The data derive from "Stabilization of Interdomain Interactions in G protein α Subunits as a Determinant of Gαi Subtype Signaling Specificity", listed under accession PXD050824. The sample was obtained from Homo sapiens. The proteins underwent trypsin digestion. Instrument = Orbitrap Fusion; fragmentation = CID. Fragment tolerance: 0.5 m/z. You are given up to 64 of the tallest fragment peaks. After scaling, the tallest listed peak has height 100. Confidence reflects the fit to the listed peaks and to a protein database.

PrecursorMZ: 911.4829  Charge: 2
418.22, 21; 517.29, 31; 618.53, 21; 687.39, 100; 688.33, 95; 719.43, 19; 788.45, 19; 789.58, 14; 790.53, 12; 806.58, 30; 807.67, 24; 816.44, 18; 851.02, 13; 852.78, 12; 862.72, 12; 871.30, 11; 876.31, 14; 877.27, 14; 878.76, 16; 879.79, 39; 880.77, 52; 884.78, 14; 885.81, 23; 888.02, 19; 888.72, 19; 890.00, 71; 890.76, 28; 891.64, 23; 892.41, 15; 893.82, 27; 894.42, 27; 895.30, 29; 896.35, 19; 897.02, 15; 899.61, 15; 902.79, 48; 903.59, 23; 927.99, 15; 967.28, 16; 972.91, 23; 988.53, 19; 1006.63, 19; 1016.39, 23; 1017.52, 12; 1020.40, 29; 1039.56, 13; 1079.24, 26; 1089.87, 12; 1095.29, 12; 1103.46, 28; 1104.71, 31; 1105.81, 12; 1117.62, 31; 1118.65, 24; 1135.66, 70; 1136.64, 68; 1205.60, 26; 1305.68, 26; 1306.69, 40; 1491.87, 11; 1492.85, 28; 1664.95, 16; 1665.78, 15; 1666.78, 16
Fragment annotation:
y5: 687.39
y6: 816.44
y9: 1103.46
y11: 1305.68
y13: 1491.87
b2: 418.22
b3: 517.29
b4: 618.53
b5: 719.43
b6: 806.58
b8: 1006.63
b9: 1135.66
b6-H2O: 788.45
b8-H2O: 988.53
b9-H2O: 1117.62
parent-H2O++: 902.79
b9-H2O isotope: 1118.65
Plausible peptides:
- (tmt)-TSVTTSISEPWTQR - very strong, 99%
PTMs: a TMT 6/10/11-plex tag on the N-terminus | Calculated monoisotopic mass: 1820.9471 Da | Precursor error: +2.3 ppm | Share of listed intensity explained: 32% | Bond coverage: 8 of 13 | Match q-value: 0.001 | Protein match: A-kinase anchor protein 11 (AKAP11, Q9UKA4) | Protein positions: 266-279 | Organism: Homo sapiens | Precursor neutral mass: 1820.951 Da | Residues whose order the peaks leave open: I7-S8, P10-R14